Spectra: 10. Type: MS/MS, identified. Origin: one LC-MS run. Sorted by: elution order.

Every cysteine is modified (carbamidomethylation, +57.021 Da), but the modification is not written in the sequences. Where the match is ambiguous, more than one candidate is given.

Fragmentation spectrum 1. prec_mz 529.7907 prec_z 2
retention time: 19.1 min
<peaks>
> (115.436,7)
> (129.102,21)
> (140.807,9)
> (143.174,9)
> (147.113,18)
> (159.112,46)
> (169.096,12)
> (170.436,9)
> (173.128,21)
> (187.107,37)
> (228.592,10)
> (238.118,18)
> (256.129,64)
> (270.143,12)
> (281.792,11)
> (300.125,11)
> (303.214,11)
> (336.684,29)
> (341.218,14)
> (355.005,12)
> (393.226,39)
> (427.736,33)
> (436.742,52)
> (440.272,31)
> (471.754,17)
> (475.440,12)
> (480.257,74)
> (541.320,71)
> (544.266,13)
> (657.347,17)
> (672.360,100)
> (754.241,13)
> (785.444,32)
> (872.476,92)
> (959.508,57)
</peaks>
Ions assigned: y(1) +K at 147.113, y(2) +R at 303.214, y(3) +H at 440.272, y(4) +T at 541.320, y(5) +M at 672.360, y(5) 2+ at 336.684, y(6) +L at 785.444, y(6) 2+ at 393.226, y(7) +S at 872.476, y(7) 2+ at 436.742, y(8) +S at 959.508, y(8) 2+ at 480.257, b(2) +VS at 187.107, y(1)-H2O at 129.102, y(7)-H2O 2+ at 427.736, b(2)-H2O at 169.096, b(3)-H2O at 256.129, a(2) at 159.112
Top candidate: VSSLMTHRK (confidence 0.99)
PTMs: none; Calculated monoisotopic mass: 1057.5702 Da; Share of listed intensity explained: 79%; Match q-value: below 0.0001; Measured neutral mass: 1057.567 Da; Order not shown by the fragments: none

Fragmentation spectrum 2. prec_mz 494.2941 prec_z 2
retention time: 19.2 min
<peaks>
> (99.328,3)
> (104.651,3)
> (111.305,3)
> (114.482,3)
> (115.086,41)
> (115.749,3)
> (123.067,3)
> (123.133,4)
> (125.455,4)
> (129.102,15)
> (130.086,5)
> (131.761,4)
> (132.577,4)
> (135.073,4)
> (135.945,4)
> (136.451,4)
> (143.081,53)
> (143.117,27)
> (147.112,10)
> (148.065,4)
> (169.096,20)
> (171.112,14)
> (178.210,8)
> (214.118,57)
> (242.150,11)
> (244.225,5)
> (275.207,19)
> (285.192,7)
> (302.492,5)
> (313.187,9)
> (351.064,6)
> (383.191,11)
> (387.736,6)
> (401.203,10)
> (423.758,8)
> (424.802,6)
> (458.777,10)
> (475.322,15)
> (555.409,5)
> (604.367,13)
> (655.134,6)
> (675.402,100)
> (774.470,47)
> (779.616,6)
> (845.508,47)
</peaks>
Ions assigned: y(1) +K at 147.112, y(2) +K at 275.207, y(4) +TV at 475.322, y(5) +E at 604.367, y(6) +A at 675.402, y(7) +V at 774.470, y(7) 2+ at 387.736, y(8) +A at 845.508, y(9) 2+ +A at 458.777, b(2) +AA at 143.081, b(3) +A at 214.118, b(4) +V at 313.187, y(1)-H2O at 129.102, y(1)-NH3 at 130.086, a(2) at 115.086, a(4) at 285.192, int. AV-CO at 143.117, int. AV at 171.112, int. AAV at 242.150, int. VAET at 401.203
Top candidate: AAAVAETVKK (confidence 0.99)
PTMs: none; Calculated monoisotopic mass: 986.5760 Da; Share of listed intensity explained: 79%; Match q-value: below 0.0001; Measured neutral mass: 986.574 Da; Order not shown by the fragments: T7-V8

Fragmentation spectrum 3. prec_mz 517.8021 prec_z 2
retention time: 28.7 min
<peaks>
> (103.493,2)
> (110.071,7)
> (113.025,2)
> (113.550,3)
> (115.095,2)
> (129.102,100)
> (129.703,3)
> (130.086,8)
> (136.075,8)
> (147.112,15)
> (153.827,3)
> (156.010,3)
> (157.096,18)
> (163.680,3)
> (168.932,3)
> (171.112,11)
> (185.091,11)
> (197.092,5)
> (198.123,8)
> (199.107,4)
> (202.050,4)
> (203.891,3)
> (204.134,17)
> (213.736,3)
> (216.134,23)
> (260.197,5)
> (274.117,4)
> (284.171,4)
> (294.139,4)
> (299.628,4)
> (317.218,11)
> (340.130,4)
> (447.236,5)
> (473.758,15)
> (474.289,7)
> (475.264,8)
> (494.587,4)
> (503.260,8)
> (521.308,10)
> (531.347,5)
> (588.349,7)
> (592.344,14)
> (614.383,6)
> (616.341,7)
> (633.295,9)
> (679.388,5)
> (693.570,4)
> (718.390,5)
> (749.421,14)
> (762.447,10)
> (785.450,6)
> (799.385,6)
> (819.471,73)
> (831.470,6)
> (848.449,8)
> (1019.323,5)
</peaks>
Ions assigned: y(1) +K at 147.112, y(2) +G at 204.134, y(3) +I at 317.218, y(5) +GF at 521.308, y(6) +A at 592.344, y(8) +GI at 762.447, y(9) +G at 819.471, y(10) 2+ +K at 474.289, b(2) +SK at 216.134, b(8) at 718.390, b(9) +I at 831.470, y(1)-H2O at 129.102, y(1)-NH3 at 130.086, b(2)-H2O at 198.123, b(2)-NH3 at 199.107
Top candidate: SKGGIAGFIGK (confidence 0.99)
PTMs: none; Calculated monoisotopic mass: 1033.5920 Da; Share of listed intensity explained: 56%; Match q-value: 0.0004; Measured neutral mass: 1033.590 Da; Order not shown by the fragments: G4-I5, G7-F8

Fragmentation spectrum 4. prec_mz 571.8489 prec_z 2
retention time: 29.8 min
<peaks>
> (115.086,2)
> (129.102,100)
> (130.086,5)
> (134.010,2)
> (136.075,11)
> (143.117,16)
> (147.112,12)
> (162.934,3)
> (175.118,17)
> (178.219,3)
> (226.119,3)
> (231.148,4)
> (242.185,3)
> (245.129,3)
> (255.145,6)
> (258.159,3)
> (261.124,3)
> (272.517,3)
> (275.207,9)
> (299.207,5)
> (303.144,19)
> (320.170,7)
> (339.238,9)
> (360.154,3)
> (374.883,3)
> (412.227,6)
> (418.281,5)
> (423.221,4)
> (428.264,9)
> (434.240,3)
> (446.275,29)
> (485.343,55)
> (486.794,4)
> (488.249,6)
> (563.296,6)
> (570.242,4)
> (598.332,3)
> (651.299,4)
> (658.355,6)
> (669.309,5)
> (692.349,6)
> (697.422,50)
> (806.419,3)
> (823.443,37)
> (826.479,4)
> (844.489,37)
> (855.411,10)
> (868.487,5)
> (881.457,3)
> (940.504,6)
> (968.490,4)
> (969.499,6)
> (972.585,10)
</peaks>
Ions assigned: y(1) +K at 147.112, y(2) +K at 275.207, y(4) +PL at 485.343, y(6) +PD at 697.422, y(7) +F at 844.489, y(8) +K at 972.585, y(8) 2+ at 486.794, b(3) +GIK at 299.207, b(4) +F at 446.275, b(6) +PD at 658.355, b(8) +PL at 868.487, y(1)-H2O at 129.102, y(1)-NH3 at 130.086, y(7)-H2O at 826.479, b(4)-H2O at 428.264, a(2) at 143.117, a(4) at 418.281, int. IK at 242.185, int. FP at 245.129, int. PLK at 339.238, int. FPD at 360.154, int. PDPL at 423.221, int. KFPD at 488.249
Top candidate: GIKFPDPLKK (confidence 0.99)
PTMs: none; Calculated monoisotopic mass: 1141.6859 Da; Share of listed intensity explained: 66%; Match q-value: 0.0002; Measured neutral mass: 1141.683 Da; Order not shown by the fragments: G1-I2, P5-D6, P7-L8

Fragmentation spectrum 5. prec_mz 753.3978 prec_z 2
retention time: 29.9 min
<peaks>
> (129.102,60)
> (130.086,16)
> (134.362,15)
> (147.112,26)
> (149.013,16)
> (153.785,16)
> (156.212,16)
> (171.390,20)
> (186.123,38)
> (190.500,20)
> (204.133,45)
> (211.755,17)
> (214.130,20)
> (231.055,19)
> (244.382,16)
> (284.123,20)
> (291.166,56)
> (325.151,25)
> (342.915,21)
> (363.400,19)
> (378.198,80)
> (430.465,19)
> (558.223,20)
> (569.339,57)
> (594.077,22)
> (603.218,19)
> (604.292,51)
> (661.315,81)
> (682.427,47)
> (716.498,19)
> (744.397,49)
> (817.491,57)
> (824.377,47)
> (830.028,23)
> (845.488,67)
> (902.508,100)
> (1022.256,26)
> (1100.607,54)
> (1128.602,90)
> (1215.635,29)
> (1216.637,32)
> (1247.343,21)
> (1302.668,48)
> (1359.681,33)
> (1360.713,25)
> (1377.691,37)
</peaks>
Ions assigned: y(1) +K at 147.112, y(2) +G at 204.133, y(3) +S at 291.166, y(4) +S at 378.198, y(6) +PE at 604.292, y(7) +G at 661.315, y(8) +Y at 824.377, b(2) +GR at 214.130, b(5) +IIE at 569.339, b(6) +I at 682.427, b(7) +Y at 845.488, b(8) +G at 902.508, b(10) +PE at 1128.602, b(11) +S at 1215.635, b(12) +S at 1302.668, b(13) +G at 1359.681, y(1)-H2O at 129.102, y(1)-NH3 at 130.086, y(2)-H2O at 186.123, a(7) at 817.491, a(10) at 1100.607, parent-H2O 2+ at 744.397, int. GPE at 284.123, b(11) isotope at 1216.637
Top candidate: GRIIEIYGPESSGK (confidence 0.99)
PTMs: none; Calculated monoisotopic mass: 1504.7886 Da; Share of listed intensity explained: 73%; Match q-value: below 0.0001; Measured neutral mass: 1504.781 Da; Order not shown by the fragments: G1-R2, I3-E5, P9-E10

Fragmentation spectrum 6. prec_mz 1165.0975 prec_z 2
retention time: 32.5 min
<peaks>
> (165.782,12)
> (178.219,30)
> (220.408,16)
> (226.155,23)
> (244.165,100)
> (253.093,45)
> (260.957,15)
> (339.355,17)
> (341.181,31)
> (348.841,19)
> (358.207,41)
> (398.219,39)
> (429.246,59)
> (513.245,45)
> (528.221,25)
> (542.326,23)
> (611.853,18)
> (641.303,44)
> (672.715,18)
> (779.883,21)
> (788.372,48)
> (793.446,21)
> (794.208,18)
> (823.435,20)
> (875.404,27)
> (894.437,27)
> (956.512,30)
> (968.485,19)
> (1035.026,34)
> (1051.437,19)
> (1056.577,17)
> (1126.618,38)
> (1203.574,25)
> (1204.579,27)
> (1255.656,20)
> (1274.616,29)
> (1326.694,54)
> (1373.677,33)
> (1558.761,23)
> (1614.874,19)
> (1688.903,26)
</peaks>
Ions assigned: y(2) +PK at 244.165, y(3) +N at 358.207, y(4) +A at 429.246, y(5) +I at 542.326, y(9) at 956.512, y(11) +AV at 1126.618, y(12) +E at 1255.656, y(13) +A at 1326.694, y(16) +FSK at 1688.903, y(19) 2+ +HDQ at 1035.026, b(3) +FLH at 398.219, b(4) +D at 513.245, b(5) +Q at 641.303, b(6) +F at 788.372, b(7) +S at 875.404, b(10) +KAE at 1203.574, b(11) +A at 1274.616, b(12) +V at 1373.677, b(14) +NA at 1558.761, b(14) 2+ at 779.883, b(16) 2+ +TQ at 894.437, y(2)-H2O at 226.155, y(3)-NH3 at 341.181, int. HD at 253.093, int. HDQF at 528.221, b(10) isotope at 1204.579
Top candidate: FLHDQFSKAEAVNATQIANPK (confidence 0.99)
PTMs: none; Calculated monoisotopic mass: 2328.1862 Da; Share of listed intensity explained: 77%; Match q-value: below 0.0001; Measured neutral mass: 2328.180 Da; Order not shown by the fragments: F1-L2, N13-A14, T15-Q16, P20-K21

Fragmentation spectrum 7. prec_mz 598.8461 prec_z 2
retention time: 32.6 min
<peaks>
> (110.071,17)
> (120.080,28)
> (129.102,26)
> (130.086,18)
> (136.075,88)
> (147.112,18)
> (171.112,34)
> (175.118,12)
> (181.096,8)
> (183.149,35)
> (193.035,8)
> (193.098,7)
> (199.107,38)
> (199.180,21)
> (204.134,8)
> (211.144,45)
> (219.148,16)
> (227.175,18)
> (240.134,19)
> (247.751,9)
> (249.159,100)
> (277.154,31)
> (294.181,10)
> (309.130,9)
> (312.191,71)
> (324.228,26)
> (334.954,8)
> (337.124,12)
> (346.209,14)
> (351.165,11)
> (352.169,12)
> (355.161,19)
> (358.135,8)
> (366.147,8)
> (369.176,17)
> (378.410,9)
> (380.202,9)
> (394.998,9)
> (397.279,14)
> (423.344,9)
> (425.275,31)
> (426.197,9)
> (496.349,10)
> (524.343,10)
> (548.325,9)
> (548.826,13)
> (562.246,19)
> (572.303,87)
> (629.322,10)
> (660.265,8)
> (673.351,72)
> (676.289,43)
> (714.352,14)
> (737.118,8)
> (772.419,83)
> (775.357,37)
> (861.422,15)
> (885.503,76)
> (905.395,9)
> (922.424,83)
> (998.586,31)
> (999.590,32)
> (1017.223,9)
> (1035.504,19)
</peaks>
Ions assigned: y(1) +K at 147.112, y(3) +QA at 346.209, y(5) +PE at 572.303, y(6) +T at 673.351, y(7) +V at 772.419, y(8) +L at 885.503, y(9) +L at 998.586, y(10) 2+ +P at 548.325, b(2) +TP at 199.107, b(3) +L at 312.191, b(4) +L at 425.275, b(5) +V at 524.343, y(1)-H2O at 129.102, y(1)-NH3 at 130.086, b(2)-H2O at 181.096, b(3)-H2O at 294.181, a(2) at 171.112, a(4) at 397.279, a(5) at 496.349, int. PLL at 324.228, int. PEQ at 355.161, int. PEQA at 426.197, y(10) 2+ isotope at 548.826, y(9) isotope at 999.590
Top candidate: TPLLVTPEQAK (confidence 0.99)
PTMs: none; Calculated monoisotopic mass: 1195.6812 Da; Share of listed intensity explained: 47%; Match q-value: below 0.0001; Measured neutral mass: 1195.678 Da; Order not shown by the fragments: P7-E8, Q9-A10
Another precursor seems to contribute: YLFVNNEDGK (2+, m/z 599.79): y(2) at 204.134, b(2) at 277.154, y(5) at 562.246, y(6) at 676.289, y(7) at 775.357, y(8) at 922.424, y(9) at 1035.504

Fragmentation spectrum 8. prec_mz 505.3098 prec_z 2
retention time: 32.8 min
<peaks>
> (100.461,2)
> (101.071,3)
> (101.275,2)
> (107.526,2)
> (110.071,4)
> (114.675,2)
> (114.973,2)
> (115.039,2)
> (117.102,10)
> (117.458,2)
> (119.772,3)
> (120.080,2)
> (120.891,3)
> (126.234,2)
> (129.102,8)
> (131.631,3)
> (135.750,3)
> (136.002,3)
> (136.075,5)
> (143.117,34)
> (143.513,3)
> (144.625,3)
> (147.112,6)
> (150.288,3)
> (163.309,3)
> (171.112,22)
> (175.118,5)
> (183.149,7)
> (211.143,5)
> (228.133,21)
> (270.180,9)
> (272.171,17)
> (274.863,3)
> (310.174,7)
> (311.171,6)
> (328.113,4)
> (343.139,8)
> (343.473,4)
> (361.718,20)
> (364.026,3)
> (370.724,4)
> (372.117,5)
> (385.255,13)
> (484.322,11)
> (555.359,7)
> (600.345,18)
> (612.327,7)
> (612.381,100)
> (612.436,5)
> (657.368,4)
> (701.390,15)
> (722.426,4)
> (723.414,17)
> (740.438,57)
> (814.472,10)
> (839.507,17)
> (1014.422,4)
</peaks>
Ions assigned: y(1) +R at 175.118, y(2) +P at 272.171, y(3) +L at 385.255, y(4) +V at 484.322, y(5) +A at 555.359, y(6) +G at 612.381, y(7) +Q at 740.438, y(7) 2+ at 370.724, y(8) +V at 839.507, b(2) +GI at 171.112, b(3) +V at 270.180, y(7)-NH3 at 723.414, a(2) at 143.117, int. LP-CO at 183.149, int. LP at 211.143, int. VQ at 228.133, imm(Q) at 101.071
Top candidate: GIVQGAVLPR (confidence 0.99)
PTMs: none; Calculated monoisotopic mass: 1008.6080 Da; Share of listed intensity explained: 63%; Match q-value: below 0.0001; Measured neutral mass: 1008.605 Da; Order not shown by the fragments: G1-I2

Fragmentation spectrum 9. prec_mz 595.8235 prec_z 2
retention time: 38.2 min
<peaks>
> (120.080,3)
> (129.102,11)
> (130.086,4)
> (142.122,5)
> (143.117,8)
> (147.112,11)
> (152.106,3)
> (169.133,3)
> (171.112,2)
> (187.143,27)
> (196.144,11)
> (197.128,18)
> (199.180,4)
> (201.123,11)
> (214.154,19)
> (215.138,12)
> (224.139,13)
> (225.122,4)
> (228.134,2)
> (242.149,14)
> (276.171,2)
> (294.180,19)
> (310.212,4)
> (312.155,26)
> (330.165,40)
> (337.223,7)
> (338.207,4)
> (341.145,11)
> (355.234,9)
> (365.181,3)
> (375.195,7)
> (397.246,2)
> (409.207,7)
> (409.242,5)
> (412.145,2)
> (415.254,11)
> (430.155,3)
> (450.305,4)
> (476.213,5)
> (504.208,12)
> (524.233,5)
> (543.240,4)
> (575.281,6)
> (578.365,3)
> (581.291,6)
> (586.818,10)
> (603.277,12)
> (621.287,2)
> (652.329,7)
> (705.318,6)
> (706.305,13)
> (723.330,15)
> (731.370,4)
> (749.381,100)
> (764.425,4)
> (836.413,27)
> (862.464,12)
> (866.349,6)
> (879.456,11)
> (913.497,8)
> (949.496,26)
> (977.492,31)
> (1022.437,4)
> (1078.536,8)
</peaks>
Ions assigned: y(1) +K at 147.112, y(2) +F at 294.180, y(3) +D at 409.207, y(4) +D at 524.233, y(6) +QA at 723.330, y(7) +I at 836.413, y(8) +I at 949.496, b(2) +QL at 242.149, b(3) +I at 355.234, y(1)-H2O at 129.102, y(1)-NH3 at 130.086, y(2)-H2O at 276.171, y(6)-H2O at 705.318, y(6)-NH3 at 706.305, b(2)-H2O at 224.139, b(2)-NH3 at 225.122, b(3)-H2O at 337.223, b(3)-NH3 at 338.207, b(4)-H2O at 450.305, b(5)-H2O at 578.365, b(7)-H2O at 764.425, b(8)-H2O at 879.456, a(2) at 214.154, parent-H2O 2+ at 586.818, int. QADD at 430.155, imm(F) at 120.080
Top candidate: QLIIQADDFK (confidence 0.99)
PTMs: none; Calculated monoisotopic mass: 1189.6343 Da; Share of listed intensity explained: 36%; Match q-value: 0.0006; Measured neutral mass: 1189.632 Da; Order not shown by the fragments: Q1-L2, Q5-A6
Another precursor seems to contribute: LTDIPAGDYVK (2+, m/z 596.31): b(2) at 215.138, b(3) at 330.165, y(3) at 409.242, y(5) at 581.291, y(6) at 652.329, y(7) at 749.381, y(8) at 862.464, y(9) at 977.492, y(10) at 1078.536

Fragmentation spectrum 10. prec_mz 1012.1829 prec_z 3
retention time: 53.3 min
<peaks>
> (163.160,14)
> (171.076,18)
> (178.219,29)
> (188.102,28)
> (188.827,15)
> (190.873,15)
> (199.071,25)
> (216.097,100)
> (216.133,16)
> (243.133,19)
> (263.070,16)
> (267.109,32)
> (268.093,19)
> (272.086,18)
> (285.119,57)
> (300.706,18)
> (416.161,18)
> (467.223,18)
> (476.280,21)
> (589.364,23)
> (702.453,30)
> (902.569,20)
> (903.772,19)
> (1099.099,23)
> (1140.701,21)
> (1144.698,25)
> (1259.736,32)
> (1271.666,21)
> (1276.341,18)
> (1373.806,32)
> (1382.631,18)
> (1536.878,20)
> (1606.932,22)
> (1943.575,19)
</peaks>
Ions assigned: y(4) at 476.280, y(5) +L at 589.364, y(6) +L at 702.453, y(8) +SI at 902.569, y(10) +NK at 1144.698, y(11) +D at 1259.736, y(14) +AYL at 1606.932, b(2) +NT at 216.097, b(2)-NH3 at 199.071, b(3)-H2O at 285.119, b(4)-H2O at 416.161, a(2) at 188.102, int. KS at 216.133, int. LE at 243.133
Top candidate: NTSMLEYLDFVDAYLDNKSILLNSKK (confidence 0.90)
PTMs: none; Calculated monoisotopic mass: 3033.5369 Da; Share of listed intensity explained: 52%; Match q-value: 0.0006; Measured neutral mass: 3033.527 Da; Order not shown by the fragments: N1-T2, S3-D12, A13-L15, N17-K18, S19-I20, N23-K26

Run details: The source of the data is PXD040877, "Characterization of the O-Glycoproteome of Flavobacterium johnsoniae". Sample source (organism): Flavobacterium johnsoniae UW101. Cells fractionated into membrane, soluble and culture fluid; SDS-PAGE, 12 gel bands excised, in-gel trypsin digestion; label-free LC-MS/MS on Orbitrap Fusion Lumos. Sample conditions: strain: UW101; extract: SDS-PAGE gel bands, trypsin digest. Proteolysis was carried out with trypsin. Instrument | Orbitrap Fusion Lumos.